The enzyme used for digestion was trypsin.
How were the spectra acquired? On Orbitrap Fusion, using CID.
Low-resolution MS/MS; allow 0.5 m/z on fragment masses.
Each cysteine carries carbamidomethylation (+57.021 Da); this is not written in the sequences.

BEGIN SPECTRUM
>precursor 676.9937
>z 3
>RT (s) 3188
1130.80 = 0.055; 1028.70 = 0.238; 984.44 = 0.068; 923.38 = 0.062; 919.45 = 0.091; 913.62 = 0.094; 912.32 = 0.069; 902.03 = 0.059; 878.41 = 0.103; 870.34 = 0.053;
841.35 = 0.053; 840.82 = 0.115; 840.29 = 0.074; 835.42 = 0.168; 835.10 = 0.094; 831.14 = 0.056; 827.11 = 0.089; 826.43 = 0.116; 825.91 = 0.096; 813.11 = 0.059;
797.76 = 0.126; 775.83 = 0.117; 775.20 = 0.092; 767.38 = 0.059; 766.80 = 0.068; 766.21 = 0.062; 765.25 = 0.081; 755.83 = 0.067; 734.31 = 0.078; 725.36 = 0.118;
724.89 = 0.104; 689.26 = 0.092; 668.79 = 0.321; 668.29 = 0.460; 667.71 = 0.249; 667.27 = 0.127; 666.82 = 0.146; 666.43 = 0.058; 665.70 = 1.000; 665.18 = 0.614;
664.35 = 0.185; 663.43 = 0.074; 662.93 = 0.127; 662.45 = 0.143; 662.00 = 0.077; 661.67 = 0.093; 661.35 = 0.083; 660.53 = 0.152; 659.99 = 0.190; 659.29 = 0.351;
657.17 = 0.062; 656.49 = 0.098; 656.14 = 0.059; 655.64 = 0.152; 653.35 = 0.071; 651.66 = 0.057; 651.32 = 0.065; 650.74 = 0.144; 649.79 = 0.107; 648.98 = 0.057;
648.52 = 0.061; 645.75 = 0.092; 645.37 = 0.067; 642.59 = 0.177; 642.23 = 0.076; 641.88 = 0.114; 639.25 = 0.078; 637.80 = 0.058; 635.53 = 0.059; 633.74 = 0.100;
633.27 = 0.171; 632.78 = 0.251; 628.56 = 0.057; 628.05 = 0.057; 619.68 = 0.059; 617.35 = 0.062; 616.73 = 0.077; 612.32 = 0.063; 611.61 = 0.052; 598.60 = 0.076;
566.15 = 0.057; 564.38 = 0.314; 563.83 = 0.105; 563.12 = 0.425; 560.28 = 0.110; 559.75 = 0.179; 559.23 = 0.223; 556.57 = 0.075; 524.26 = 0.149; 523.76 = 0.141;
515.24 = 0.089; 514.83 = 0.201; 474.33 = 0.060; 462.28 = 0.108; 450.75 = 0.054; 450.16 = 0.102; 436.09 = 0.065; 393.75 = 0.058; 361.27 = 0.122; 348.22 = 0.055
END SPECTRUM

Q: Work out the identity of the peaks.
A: 361.27 = y3, 450.16 = b7++, 462.28 = y4, 523.76 = b8++, 559.23 = b9++, 563.12 = y5, 632.78 = b10++, 664.35 = y6, 689.26 = b5, 765.25 = y7, 835.10 = b14++, 878.41 = b15++

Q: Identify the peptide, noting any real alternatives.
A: CRPDCPIFAFTTTTSVR 99%